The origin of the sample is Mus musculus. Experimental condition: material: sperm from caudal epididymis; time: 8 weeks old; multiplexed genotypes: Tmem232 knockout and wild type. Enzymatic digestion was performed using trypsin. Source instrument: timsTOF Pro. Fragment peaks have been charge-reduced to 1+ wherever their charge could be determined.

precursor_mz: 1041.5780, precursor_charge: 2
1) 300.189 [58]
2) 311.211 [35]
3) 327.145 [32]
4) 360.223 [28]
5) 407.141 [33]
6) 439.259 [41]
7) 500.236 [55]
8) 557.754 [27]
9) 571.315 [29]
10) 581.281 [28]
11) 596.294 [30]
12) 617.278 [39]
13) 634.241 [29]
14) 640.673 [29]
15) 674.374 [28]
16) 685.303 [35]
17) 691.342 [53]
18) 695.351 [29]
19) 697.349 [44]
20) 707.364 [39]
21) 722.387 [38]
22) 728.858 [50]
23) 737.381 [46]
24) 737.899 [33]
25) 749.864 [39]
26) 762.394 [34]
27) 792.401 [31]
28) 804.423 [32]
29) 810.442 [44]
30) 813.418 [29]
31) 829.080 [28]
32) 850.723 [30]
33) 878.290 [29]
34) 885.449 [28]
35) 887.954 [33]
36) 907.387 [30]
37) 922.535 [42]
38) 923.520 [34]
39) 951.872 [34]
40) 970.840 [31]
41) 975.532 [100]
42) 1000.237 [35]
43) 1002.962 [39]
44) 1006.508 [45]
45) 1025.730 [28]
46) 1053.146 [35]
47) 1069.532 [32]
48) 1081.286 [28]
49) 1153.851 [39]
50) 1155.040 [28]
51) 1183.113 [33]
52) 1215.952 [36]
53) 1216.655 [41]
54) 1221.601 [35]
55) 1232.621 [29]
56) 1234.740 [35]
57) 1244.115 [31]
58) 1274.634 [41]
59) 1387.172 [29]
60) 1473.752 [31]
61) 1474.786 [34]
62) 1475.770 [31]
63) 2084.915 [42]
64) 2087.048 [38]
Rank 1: HVPEEVLAVLEQEPIVLPA (prob. 60%); alternatively other (prob. 40%)
Observed mass: 2081.141 Da
Explained peaks:
mz,ion
300.19,y(3)
691.34,b(6)
804.42,b(7)
1216.66,b(11)
1473.75,b(13)
737.38,b(13)^2